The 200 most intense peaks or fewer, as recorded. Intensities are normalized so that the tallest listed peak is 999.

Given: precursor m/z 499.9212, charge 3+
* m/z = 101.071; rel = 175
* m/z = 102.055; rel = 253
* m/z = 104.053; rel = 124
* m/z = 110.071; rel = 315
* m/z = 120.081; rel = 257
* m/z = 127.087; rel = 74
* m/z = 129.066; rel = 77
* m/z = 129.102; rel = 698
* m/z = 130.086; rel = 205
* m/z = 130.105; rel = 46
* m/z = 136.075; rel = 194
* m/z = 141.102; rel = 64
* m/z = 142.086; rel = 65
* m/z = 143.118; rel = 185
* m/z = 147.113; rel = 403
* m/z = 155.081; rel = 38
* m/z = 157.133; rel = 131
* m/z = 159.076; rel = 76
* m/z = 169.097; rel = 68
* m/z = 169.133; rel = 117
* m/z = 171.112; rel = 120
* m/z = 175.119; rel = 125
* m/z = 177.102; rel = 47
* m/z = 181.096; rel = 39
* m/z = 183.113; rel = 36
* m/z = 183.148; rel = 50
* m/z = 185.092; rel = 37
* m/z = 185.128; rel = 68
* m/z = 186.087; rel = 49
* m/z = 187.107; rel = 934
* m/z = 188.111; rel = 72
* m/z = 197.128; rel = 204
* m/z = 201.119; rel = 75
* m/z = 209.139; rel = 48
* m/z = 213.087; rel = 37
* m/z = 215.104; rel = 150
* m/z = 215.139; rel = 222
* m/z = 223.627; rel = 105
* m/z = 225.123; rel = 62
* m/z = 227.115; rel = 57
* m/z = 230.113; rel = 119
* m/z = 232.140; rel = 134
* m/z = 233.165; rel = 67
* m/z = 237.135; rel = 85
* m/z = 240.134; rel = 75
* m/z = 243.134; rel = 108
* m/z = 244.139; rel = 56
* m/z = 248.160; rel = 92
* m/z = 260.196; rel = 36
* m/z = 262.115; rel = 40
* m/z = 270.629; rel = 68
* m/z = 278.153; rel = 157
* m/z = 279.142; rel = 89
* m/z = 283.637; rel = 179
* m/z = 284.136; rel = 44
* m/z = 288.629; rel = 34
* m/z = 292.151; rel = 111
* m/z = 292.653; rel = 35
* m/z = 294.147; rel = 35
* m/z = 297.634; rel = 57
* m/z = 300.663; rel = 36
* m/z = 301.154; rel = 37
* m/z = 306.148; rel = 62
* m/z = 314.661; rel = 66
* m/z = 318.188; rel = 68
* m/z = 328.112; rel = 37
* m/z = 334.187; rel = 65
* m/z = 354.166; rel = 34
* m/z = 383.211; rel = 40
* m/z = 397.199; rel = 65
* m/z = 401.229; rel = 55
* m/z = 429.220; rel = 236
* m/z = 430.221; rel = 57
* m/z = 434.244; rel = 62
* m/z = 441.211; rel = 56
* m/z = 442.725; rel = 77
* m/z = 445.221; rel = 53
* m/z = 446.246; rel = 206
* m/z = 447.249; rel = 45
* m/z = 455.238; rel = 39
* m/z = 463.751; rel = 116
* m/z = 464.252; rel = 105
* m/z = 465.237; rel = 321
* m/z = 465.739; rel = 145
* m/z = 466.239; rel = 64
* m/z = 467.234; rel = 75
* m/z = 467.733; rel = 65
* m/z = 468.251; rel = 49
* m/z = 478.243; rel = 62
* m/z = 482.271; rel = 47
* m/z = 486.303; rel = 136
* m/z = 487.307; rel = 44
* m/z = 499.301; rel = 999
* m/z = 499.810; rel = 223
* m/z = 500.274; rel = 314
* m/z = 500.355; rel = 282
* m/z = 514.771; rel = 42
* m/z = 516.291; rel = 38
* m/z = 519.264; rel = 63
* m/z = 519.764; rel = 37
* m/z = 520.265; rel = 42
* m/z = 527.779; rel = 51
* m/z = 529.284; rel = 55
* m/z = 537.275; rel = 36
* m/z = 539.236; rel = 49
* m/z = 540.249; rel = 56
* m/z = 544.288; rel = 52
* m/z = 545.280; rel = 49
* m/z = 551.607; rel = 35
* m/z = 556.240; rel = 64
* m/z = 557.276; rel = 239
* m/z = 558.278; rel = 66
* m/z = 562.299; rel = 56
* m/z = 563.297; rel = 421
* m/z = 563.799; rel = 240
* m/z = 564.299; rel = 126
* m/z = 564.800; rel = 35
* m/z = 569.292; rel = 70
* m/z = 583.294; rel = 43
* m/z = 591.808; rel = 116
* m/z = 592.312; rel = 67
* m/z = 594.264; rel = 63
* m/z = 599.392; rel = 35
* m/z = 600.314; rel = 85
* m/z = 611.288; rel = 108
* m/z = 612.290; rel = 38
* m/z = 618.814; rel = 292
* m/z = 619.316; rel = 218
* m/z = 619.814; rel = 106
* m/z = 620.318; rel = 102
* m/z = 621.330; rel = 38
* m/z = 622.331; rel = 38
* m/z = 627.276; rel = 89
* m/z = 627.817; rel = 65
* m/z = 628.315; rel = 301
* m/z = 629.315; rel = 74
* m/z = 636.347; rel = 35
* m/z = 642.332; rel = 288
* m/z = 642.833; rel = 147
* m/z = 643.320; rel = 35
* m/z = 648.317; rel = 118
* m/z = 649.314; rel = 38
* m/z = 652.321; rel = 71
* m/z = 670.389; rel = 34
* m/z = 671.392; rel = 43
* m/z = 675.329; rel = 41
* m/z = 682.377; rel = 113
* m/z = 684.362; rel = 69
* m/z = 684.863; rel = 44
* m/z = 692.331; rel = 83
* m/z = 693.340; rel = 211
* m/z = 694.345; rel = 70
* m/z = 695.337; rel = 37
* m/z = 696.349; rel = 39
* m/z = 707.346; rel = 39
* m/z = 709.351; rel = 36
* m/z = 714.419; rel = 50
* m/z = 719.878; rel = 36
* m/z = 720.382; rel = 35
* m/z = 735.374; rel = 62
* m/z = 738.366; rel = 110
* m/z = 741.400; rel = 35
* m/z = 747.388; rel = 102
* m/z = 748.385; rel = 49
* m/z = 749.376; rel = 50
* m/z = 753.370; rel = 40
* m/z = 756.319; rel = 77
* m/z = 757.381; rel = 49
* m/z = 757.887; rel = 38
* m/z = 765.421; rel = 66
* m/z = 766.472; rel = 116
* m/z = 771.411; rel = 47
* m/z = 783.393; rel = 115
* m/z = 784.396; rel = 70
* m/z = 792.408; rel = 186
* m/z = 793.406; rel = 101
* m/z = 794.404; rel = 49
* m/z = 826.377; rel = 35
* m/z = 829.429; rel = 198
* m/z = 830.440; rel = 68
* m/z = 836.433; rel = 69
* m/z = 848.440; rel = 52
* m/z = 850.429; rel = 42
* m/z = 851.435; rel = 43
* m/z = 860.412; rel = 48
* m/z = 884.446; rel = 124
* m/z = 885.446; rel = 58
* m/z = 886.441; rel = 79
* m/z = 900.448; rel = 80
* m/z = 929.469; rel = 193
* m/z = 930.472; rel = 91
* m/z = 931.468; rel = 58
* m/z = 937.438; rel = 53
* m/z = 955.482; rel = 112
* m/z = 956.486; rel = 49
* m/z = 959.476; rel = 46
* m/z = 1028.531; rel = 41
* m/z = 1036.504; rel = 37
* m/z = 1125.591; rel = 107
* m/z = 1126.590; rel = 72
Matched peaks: 187.107 (a2), 129.102 (y1-H2O), 563.297 (y11++), 147.113 (y1), 110.071 (H immonium), 642.332 (y13++), 102.055 (E immonium), 563.799 (y11++ iso1), 130.086 (y1-NH3), 215.104 (b2), 642.833 (y13++ iso1), 564.299 (y11++ iso2), 884.446 (y8), 230.113 (internal-TGA), 648.317 (y6), 591.808 (y12++), 955.482 (y9), 1125.591 (y11), 747.388 (y7), 248.160 (y2), 442.725 (y8++), 188.111 (a2 iso1), 1126.590 (y11 iso1), 592.312 (y12++ iso1), 519.264 (y10-NH3++), 478.243 (y9++), 885.446 (y8 iso1), 527.779 (y10++), 749.376 (prec++), 748.385 (y7 iso1), 956.486 (y9 iso1), 130.105 (y1-H2O iso1), 583.294 (y12-NH3++), 520.265 (y10-NH3++ iso2), 519.764 (y10-NH3++ iso1), 564.800 (y11++ iso3)
Peptide matches:
1) DVTGAVAHVGDEVTK 99%
Molecular formula: C63H104N18O24 | Precursor mass error: -3.5 ppm | Explained intensity: 29% | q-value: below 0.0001 | Residues whose order the peaks leave open: D1-V2, G10-V13
Probable co-eluting peptide: SRGQQAIEPVHVMQGVMK [z=4] - 244.139 (b2), 278.153 (y2), 429.220 (b4), 434.244 (y4), 557.276 (b5), 562.299 (y5), 628.315 (b6), 693.340 (y6), 741.400 (b7), 792.408 (y7), 929.469 (y8), 1028.531 (y9)

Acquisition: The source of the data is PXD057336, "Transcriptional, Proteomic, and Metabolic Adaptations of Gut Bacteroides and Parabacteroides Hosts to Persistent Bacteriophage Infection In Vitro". Protein digestion was performed with trypsin. Instrument = Orbitrap Exploris 480; fragmentation = HCD.